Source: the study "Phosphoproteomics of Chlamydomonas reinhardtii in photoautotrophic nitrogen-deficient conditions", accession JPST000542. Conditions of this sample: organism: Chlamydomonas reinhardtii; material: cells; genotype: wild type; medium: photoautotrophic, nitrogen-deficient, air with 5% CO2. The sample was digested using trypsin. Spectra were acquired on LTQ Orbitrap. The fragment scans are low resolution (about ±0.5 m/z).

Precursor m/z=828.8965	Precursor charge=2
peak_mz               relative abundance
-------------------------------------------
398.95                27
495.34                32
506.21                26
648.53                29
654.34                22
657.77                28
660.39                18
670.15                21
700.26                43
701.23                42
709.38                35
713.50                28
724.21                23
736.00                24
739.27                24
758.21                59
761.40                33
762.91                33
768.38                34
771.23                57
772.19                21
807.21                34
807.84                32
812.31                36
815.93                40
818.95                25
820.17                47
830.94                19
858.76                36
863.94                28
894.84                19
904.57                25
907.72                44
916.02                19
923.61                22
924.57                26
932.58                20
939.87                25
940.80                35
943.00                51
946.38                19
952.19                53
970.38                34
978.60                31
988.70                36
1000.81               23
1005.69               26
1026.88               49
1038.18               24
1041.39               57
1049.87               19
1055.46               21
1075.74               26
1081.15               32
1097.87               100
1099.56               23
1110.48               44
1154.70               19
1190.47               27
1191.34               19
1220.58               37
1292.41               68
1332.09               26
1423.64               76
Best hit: (+42.01)-GENYLNS(+79.97)PISLISK
Conf.: likely
Not ruled out: (+42.01)-GENYLNSPIS(+79.97)LISK - long shot
The doubt is over which residue is modified.
Assignments under the best match:
  660.39 y6
  924.57 y8
  657.77 y11++
  506.21 b4
  1110.48 b9
  1423.64 b12
  1099.56 b10-H3PO4
  820.17 prec-H2O++